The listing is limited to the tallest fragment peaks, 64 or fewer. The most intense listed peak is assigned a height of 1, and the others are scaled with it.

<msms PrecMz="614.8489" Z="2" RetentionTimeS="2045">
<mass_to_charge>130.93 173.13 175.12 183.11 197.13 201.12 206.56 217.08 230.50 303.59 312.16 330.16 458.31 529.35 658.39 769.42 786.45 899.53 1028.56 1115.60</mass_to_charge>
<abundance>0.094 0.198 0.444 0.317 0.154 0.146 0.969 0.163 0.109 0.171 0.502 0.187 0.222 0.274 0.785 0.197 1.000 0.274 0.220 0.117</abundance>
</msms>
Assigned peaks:
- 786.45: y7
- 658.39: y6
- 312.16: b3-H2O
- 175.12: y1
- 183.11: b2-H2O
- 529.35: y5
- 899.53: y8
- 458.31: y4
- 1028.56: y9
- 173.13: a2
- 769.42: y7-NH3
- 330.16: b3
- 217.08: int. SE
- 201.12: b2
- 1115.60: y10
Call: LSELQEAGLIR
Match confidence: confident
Chemical formula: C53H93N15O18; Error: +0.8 ppm; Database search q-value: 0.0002; Neutral mass: 1227.683 Da

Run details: Origin (species): Pyrococcus furiosus. Structure-function study of archaeal RNA polymerase and Spt4/5 in Pyrococcus furiosus. Affinity purification-mass spectrometry compared His-tagged RNA polymerase (rpoD-tagged strain) pulldowns with a His-tag-only control strain to identify interacting proteins, four replicates each. His-tag pulldown on MagneHis beads from lysed cells, acetone precipitation, SDS-PAGE with 23 gel slices, in-gel trypsin digestion, C18 nanoLC, Q Exactive HF DDA Top30; Mascot-merged results per lane. Sample details: strain: HisOnly; material: His-tag affinity eluate from cell lysate; genotype: plasmid expressing 6xHis-tag only; treatment: pulldown bait: His-tag only (control); time: 12 hours growth; medium: half-strength SME with yeast extract, peptone, pyruvate; setting: 95 °C, anaerobic. Peptides were generated by digestion with trypsin. Data acquired on Q Exactive HF.